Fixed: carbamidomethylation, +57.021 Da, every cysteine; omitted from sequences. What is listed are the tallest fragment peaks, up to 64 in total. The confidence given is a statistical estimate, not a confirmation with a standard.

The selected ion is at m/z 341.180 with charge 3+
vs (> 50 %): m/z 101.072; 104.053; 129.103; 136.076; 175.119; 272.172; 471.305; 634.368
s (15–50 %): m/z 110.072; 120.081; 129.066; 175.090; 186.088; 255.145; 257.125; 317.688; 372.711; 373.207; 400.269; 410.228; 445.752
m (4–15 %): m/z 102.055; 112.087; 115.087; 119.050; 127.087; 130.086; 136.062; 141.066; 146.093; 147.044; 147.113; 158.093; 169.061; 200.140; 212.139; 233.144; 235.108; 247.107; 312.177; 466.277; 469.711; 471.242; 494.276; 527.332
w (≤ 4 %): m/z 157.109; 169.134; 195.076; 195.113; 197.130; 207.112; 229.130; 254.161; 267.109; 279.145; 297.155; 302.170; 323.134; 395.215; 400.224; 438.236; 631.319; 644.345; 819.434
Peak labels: {"y1 +R": 175.119, "y2 +P": 272.172, "y3 +K": 400.269, "y4 +A": 471.305, "y5 +Y": 634.368, "y5++": 317.688, "y7++ +GQ": 410.228, "y1-H2O": 157.109, "y1-NH3": 158.093, "y2-H2O": 254.161, "y2-NH3": 255.145, "y6-NH3++": 373.207, "a2": 175.090, "internal AG": 129.066, "internal GQ": 186.088, "internal AK": 200.140, "internal YA-CO": 207.112, "internal YA": 235.108, "internal AGQ": 257.125, "immonium Q": 101.072, "immonium M": 104.053, "immonium R-NH3": 112.087, "immonium Y": 136.076}
Possible identities:
* MAGQYAKPR (99%)
Mods: none | Matched intensity: 64% | Cleavages seen: 6 of 8 | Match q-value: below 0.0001 | Measured neutral mass: 1020.518 Da | Order not shown by the fragments: M1-A2, G3-Q4

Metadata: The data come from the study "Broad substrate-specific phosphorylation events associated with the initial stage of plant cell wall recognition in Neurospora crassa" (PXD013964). In terms of species, the sample is from Neurospora crassa. Recorded for this sample: strain: FGSC 2489; genotype: wild type; medium: Vogel's salts, pre-grown on 2% sucrose; treatment: D-galacturonic acid + L-rhamnose; dose: 1 mM each; time: 2 minute. The protease here was trypsin. The peptides were measured on Q Exactive.